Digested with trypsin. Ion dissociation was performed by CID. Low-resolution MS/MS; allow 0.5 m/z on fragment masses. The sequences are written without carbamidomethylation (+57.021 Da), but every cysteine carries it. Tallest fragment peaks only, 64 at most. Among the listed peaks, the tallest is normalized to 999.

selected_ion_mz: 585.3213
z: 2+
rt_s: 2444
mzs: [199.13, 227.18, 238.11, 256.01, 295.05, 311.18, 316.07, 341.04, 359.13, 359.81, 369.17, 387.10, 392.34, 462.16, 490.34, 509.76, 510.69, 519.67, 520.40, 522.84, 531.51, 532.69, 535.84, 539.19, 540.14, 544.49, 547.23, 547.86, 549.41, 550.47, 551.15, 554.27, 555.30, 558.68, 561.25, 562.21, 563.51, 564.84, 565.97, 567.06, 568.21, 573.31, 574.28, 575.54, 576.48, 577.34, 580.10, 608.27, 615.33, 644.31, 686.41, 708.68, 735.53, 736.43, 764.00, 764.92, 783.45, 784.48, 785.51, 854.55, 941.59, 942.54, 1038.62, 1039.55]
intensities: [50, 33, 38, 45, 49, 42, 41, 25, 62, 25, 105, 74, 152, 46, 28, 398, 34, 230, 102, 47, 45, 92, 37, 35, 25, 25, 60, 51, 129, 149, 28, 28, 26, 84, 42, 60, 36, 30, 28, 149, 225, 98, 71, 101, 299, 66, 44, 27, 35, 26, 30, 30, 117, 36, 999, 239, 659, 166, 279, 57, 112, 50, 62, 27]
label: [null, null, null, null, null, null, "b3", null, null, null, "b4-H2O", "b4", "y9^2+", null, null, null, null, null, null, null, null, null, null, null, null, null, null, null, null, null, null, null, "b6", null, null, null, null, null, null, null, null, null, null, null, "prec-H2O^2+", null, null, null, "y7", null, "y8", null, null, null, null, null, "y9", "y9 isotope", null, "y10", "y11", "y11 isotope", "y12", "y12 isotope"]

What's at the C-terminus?
K (lysine).

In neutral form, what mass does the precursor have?
1168.628 Da, calculated as (m/z − 1.00728) × 2.

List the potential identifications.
{"MPSAPAGAGALVK": 0.99}

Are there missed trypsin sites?
No.

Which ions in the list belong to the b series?
b3, b4 and b6.

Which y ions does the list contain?
y7, y8, y9, y10, y11 and y12.

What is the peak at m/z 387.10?
Peak m/z 387.10 -> b4: the first 4 residues (MPSA), charge 1+.